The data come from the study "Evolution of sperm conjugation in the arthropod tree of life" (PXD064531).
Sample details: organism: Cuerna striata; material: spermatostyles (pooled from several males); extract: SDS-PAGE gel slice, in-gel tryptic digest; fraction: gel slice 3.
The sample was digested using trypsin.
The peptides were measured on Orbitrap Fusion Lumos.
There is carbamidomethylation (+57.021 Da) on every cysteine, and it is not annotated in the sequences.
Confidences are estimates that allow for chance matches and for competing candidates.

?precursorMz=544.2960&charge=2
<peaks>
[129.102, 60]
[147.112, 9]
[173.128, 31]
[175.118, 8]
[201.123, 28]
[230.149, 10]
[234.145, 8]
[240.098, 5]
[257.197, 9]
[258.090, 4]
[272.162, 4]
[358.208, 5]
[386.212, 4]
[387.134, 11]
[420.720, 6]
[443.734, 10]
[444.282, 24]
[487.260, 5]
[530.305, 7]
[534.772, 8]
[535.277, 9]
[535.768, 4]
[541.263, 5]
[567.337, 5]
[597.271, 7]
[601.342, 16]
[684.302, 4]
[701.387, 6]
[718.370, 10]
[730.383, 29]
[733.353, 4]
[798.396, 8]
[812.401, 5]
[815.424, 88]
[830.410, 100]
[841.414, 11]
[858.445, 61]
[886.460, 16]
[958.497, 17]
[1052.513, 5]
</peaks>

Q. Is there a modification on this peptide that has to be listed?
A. No, none.

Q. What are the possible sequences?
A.
1. TKQEAGNIAR, high

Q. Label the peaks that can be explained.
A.
- 175.12: y1+
- 230.15: b2+
- 358.21: b3+
- 420.72: y8-H2O++
- 530.31: y5+
- 541.26: b5-NH3+
- 601.34: y6+
- 730.38: y7+
- 841.41: y8-NH3+
- 858.45: y8+